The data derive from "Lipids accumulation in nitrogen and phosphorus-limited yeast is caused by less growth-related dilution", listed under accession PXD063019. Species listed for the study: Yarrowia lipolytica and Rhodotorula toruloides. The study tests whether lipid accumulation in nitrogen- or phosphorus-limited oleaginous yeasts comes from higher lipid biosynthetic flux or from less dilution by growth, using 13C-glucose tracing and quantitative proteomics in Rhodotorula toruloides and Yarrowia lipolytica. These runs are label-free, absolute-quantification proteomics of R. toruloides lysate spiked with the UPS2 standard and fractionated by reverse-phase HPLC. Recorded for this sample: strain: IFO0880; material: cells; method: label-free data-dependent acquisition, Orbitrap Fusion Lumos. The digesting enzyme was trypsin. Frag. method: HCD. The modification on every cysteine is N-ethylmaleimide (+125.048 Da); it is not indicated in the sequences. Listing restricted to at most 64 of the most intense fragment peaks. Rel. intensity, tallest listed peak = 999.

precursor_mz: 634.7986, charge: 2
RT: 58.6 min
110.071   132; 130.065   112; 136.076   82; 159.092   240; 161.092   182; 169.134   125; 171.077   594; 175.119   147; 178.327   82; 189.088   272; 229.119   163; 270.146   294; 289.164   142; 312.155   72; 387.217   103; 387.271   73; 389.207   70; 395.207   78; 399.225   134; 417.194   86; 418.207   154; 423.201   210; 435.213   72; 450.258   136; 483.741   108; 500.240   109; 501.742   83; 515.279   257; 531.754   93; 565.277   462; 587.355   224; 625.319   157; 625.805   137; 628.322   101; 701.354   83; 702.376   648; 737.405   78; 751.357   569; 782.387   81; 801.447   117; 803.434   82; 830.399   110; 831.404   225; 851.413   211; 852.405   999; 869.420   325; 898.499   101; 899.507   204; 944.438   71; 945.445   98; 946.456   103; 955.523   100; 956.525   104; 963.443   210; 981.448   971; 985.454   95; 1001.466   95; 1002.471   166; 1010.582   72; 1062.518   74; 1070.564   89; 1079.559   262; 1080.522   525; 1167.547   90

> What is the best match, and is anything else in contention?
TSVETWFENR
Estimated probability: 99%

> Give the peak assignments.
{"y1": 175.119, "y2": 289.164, "y3": 418.207, "y4": 565.277, "y5": 751.357, "y6": 852.405, "y7": 981.448, "y8": 1080.522, "y9": 1167.547, "b2": 189.088, "b4": 417.194, "y7-18": 963.443, "y8-18": 1062.518, "y8-18^2": 531.754, "b2-18": 171.077, "b3-18": 270.146, "b5-18": 500.240, "a2": 161.092, "a4": 389.207, "precursor-18^2": 625.805, "int VE": 229.119, "imm(W)": 159.092}

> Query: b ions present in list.
b2 and b4.

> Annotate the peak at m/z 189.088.
m/z 189.088 is identified as b2, representing the first 2 residues (TS), charge 1+.

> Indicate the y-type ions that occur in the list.
y1, y2, y3, y4, y5, y6, y7, y8 and y9.